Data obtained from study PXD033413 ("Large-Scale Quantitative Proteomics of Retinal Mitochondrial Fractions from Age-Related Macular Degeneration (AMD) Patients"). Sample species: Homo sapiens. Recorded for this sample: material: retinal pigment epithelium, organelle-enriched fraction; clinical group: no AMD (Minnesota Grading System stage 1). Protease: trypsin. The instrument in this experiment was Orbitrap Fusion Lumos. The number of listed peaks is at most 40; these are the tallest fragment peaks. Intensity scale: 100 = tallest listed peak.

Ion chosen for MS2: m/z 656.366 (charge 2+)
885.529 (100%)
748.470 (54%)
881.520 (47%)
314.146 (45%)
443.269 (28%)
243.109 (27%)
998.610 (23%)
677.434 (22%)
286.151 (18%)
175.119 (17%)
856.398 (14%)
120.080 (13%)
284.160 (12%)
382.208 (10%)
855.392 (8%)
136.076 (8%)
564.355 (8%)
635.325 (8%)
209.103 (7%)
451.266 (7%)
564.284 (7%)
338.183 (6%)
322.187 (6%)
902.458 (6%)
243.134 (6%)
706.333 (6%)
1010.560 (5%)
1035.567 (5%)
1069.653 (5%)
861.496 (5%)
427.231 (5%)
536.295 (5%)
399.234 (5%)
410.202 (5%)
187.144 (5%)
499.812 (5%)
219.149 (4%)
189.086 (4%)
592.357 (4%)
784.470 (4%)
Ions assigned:
  175.119 y1 +R
  784.470 y7
  881.520 y8 +P
  1010.560 y9 +E
  189.086 b2 +ST
  284.160 b3-H2O
Candidate sequences:
1. STLEPGQTLLPR (prob. 90%)
Modified residues: none
Cleavages seen: 5 of 11
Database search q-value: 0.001
Protein's organism: Homo sapiens
Measured neutral mass: 1310.717 Da
Peptide ends: one end was not made by the enzyme
Order taken from the database: S1-T2, G6-P11